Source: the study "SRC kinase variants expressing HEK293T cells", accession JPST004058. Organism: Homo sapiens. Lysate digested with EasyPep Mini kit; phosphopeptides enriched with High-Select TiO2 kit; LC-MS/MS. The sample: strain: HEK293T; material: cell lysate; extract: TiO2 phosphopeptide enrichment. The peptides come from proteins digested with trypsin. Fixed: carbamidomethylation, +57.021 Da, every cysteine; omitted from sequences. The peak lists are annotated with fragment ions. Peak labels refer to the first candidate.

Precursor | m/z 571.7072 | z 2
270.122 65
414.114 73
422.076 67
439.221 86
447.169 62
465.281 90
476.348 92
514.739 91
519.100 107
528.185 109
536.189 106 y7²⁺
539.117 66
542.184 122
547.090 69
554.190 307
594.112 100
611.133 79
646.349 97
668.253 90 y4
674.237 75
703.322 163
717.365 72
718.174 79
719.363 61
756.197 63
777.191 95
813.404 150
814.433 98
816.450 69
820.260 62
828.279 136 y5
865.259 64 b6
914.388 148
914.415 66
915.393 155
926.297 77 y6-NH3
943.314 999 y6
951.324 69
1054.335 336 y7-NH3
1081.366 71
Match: AQDCY[+79.9663]FMK
ID confidence: 99%
Modified residues: phosphorylation on Y5; Chemical formula: C46H68N11O17PS2; Calculated mass: 1141.3974 Da; Precursor error: +2.2 ppm; Matched intensity: 36%; Bonds covered: 5 of 7; Source protein: Receptor-interacting serine/threonine-protein kinase 2 (RIPK2, O43353); Location: 377-384; Precursor neutral mass: 1141.400 Da; Stretches of unproven order: Y5-F6, M7-K8